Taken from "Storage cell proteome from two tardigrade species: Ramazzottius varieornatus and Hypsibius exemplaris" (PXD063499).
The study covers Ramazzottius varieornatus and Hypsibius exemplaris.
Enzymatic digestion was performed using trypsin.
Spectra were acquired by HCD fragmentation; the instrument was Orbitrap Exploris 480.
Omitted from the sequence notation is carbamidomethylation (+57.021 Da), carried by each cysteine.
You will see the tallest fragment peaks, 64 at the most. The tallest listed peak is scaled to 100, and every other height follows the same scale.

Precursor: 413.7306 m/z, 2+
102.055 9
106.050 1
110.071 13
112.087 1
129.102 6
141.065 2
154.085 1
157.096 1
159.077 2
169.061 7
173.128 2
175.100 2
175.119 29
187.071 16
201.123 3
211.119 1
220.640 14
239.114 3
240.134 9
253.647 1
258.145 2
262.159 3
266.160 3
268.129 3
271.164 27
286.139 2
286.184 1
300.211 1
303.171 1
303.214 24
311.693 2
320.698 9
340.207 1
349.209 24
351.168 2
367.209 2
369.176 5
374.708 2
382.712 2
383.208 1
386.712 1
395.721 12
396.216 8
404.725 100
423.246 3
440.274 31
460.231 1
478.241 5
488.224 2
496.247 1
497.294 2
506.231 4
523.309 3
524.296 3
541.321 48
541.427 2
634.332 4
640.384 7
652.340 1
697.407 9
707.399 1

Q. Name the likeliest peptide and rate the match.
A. EGVTHKR - 0.99

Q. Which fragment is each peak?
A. 102.055 a1 | 110.071 H immonium | 112.087 R-NH3 immonium | 129.102 internal GV-CO | 157.096 internal GV | 159.077 a2 | 169.061 b2-H2O | 173.128 internal VT-CO | 175.119 y1 | 187.071 b2 | 201.123 internal VT | 211.119 internal TH-CO | 239.114 internal TH | 258.145 a3 | 262.159 y4-H2O++ | 266.160 internal HK | 268.129 b3-H2O | 271.164 y4++ | 286.139 b3 | 286.184 y2-NH3 | 303.214 y2 | 311.693 y5-H2O++ | 320.698 y5++ | 340.207 y6-H2O++ | 349.209 y6++ | 367.209 internal THK | 369.176 b4-H2O | 404.725 precursor-H2O++ | 423.246 y3-NH3 | 440.274 y3 | 506.231 b5-H2O | 523.309 y4-H2O | 524.296 y4-NH3 | 541.321 y4 | 634.332 b6-H2O | 640.384 y5 | 652.340 b6 | 697.407 y6

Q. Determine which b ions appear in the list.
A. b2, b3 and b6.

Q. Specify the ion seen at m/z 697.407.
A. For m/z 697.407, the assignment is y6: the last 6 residues (GVTHKR), charge 1+.

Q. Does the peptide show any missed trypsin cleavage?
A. missed=1; after K6.

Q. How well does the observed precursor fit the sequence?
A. The deviation from the calculated m/z of 413.7301 is +1.1 ppm.